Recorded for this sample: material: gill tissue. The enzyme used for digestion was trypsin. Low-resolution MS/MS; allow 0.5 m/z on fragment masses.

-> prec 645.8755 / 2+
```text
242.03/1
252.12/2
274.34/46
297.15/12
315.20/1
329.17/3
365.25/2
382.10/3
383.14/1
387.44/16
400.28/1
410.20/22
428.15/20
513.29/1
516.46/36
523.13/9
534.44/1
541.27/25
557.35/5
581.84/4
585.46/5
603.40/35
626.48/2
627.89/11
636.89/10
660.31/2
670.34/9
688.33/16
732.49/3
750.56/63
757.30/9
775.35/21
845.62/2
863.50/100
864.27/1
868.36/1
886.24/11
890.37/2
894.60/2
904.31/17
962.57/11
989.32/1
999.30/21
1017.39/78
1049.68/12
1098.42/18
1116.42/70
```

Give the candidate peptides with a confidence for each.
* GAISVIFSELVR, probability 0.99

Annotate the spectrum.
863.50 -> y7; 1017.39 -> b10; 1116.42 -> b11; 750.56 -> y6; 274.34 -> y2; 516.46 -> y4; 603.40 -> y5; 541.27 -> b6; 410.20 -> b5-H2O; 775.35 -> b8; 428.15 -> b5; 904.31 -> b9; 387.44 -> y3; 688.33 -> b7; 1049.68 -> y9; 962.57 -> y8; 636.89 -> parent-H2O 2+; 757.30 -> b8-H2O; 670.34 -> b7-H2O; 523.13 -> b6-H2O; 585.46 -> y5-H2O; 581.84 -> y10 2+; 329.17 -> b4; 732.49 -> y6-H2O; 845.62 -> y7-H2O

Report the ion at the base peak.
The ion observed at m/z 863.50 is y7. It represents the last 7 residues (IFSELVR), charge 1+.

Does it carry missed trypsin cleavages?
None.